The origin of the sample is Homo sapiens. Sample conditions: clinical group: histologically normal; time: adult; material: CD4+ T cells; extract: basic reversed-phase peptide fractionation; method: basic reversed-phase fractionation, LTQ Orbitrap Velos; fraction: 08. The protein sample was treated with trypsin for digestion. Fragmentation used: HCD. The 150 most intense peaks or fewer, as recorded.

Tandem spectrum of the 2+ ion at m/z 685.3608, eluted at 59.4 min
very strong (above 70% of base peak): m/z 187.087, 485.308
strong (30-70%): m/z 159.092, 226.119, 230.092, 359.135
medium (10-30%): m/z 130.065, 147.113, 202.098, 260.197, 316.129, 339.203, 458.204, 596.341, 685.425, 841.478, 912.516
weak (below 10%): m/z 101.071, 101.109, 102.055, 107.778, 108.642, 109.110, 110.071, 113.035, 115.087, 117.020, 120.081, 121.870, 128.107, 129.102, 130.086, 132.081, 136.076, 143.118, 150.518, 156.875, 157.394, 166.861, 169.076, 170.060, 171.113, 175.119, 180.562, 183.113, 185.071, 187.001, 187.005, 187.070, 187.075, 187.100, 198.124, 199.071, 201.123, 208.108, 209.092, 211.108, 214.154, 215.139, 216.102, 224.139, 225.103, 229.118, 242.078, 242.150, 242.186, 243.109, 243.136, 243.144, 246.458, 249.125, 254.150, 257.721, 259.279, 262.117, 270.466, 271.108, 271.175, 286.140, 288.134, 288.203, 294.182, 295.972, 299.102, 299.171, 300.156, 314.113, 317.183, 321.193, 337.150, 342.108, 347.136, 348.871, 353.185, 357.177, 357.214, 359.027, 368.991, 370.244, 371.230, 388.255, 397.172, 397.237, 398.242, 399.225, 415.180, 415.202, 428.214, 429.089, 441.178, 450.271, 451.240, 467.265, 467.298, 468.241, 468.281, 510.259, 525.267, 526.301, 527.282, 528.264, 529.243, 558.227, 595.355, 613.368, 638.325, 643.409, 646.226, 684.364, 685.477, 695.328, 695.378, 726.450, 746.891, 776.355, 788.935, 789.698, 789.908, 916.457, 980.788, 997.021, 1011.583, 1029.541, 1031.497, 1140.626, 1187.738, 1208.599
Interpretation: (+43.01)-WEVADLQPQLK
Match probability: 99%
Modified residues: carbamylation on the N-terminus
Calculated monoisotopic mass: 1368.7038 Da
Matched intensity: 61%
Protein's organism: Homo sapiens
Precursor neutral mass: 1368.707 Da
Matched peaks: 147.11 -> y1, 260.20 -> y2, 388.26 -> y3, 485.31 -> y4, 613.37 -> y5, 726.45 -> y6, 841.48 -> y7, 912.52 -> y8, 1011.58 -> y9, 1140.63 -> y10, 230.09 -> b1, 359.14 -> b2, 458.20 -> b3, 529.24 -> b4, 129.10 -> y1-H2O, 130.09 -> y1-NH3, 242.19 -> y2-H2O, 370.24 -> y3-H2O, 371.23 -> y3-NH3, 467.30 -> y4-H2O, 468.28 -> y4-NH3, 596.34 -> y5-NH3, 202.10 -> a1, 143.12 -> int(VA-CO), 171.11 -> int(VA), 187.07 -> int(AD), 198.12 -> int(QP-CO), 201.12 -> int(EV-CO), 211.11 -> int(EV-H2O), 214.15 -> int(LQ-CO), 226.12 -> int(QP), 229.12 -> int(EV), 242.15 -> int(LQ), 286.14 -> int(VAD), 300.16 -> int(EVA), 339.20 -> int(LQP), 357.18 -> int(DLQ), 399.23 -> int(VADL), 415.18 -> int(EVAD), 428.21 -> int(ADLQ), 467.27 -> int(LQPQ), 101.07 -> Q immonium, 101.11 -> K immonium, 102.06 -> E immonium, 159.09 -> W immonium